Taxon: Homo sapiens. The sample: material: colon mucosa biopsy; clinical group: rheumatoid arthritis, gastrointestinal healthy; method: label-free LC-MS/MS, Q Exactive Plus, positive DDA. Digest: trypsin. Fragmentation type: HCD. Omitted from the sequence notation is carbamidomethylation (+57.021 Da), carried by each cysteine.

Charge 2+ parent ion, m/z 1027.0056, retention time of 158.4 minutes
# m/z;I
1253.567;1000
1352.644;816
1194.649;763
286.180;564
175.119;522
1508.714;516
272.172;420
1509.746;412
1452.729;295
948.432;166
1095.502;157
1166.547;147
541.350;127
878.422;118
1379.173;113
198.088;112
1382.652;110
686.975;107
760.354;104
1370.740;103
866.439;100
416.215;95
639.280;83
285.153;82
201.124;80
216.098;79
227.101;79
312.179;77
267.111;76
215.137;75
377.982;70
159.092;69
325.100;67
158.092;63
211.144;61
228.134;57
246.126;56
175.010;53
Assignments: {"y1": 175.119, "y2": 312.179, "y6": 760.354, "y8": 948.432, "y9": 1095.502, "y10": 1166.547, "y11": 1253.567, "y12": 1352.644, "y14": 1508.714, "b2": 201.124, "b4": 416.215, "y1-NH3": 158.092, "NT-H2O internal": 198.088, "NT internal": 216.098, "QGV internal": 285.153}
ID: LSNTQGVVSAFSTMMSVHR via the M+1 peak
Confidence: fairly confident
Modified residues: none
Chemical formula: C86H142N26O28S2
Monoisotopic mass: 2050.9928 Da
Protein match: ATP synthase peripheral stalk subunit OSCP, mitochondrial (ATP5PO, P48047)
Residues: 118-136
Organism: Homo sapiens
Order not fixed by the main ion series: L1-S2, N3-T4, G6-V7, S12-T13, M14-V17